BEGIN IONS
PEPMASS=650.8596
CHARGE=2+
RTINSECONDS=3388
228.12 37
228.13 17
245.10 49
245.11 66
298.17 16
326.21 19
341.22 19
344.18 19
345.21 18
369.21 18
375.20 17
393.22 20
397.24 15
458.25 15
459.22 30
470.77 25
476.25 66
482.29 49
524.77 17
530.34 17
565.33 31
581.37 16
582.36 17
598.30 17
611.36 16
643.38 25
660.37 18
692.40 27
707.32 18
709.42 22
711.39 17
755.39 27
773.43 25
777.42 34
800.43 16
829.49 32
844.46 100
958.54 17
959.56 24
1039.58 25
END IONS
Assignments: 245.11 [y2 +PE], 344.18 [y3 +V], 228.13 [b2 +QV], 375.20 [b3 +F], 476.25 [b4 +T], 773.43 [b7 +PLS], 844.46 [b8 +A], 458.25 [b4-H2O], 459.22 [b4-NH3], 755.39 [b7-H2O], 1039.58 [b10-NH3], 369.21 [int(PLSA)], 482.29 [int(PLSAI)]
Match: QVFTPLSAIVPE
Assignment confidence: confident
Mods: none
Formula: C61H97N13O18
Calculated mass: 1299.7075 Da
Precursor error: -2.2 ppm
Share of listed intensity explained: 44%
Protein match: 23S rRNA methyltransferase (CCNA_01245, A0A0H3C6W2)
Location: 105-116
Neutral mass: 1299.705 Da
Order taken from the database: Q1-V2, P5-S7, P11-E12

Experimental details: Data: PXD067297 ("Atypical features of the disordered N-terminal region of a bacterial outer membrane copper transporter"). Species of origin: Caulobacter vibrioides NA1000. Sample conditions: strain: NA1000; medium: PYE. Proteolysis: trypsin. Source instrument: timsTOF Pro.